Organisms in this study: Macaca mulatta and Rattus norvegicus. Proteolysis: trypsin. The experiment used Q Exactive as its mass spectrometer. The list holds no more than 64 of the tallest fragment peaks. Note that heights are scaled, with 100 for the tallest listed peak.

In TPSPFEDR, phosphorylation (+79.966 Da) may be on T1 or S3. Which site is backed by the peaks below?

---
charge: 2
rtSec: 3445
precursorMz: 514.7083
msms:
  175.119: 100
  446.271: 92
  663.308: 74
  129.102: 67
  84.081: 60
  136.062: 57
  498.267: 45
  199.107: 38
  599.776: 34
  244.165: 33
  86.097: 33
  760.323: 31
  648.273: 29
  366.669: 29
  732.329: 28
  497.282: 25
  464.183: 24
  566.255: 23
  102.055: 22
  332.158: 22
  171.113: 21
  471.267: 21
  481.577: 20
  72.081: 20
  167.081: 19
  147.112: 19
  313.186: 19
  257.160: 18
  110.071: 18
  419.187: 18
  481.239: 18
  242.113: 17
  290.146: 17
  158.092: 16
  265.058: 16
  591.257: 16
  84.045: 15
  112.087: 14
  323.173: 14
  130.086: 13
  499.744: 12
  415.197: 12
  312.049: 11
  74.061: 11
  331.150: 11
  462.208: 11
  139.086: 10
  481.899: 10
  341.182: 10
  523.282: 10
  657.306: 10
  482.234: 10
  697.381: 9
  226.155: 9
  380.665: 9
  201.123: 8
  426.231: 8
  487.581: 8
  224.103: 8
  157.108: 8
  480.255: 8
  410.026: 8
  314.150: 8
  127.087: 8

The assignment to S3 agrees with b2 at 199.107 and y7 2+ at 464.183, while the assignment to T1 does not. Assigned site S3: TPS[Phospho]PFEDR.

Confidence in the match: 0.99
Fragment annotation:
m/z 175.119: y1
m/z 663.308: y5
m/z 199.107: b2
m/z 366.669: y6-H3PO4 2+
m/z 732.329: y6-H3PO4
m/z 464.183: y7 2+
m/z 566.255: y4
m/z 102.055: imm E
m/z 332.158: y5 2+
m/z 171.113: a2
m/z 419.187: y3
m/z 290.146: y2
m/z 158.092: y1-NH3
m/z 84.045: imm E-H2O
m/z 112.087: imm R-NH3
m/z 415.197: y7-H3PO4 2+
m/z 74.061: a1
m/z 157.108: y1-H2O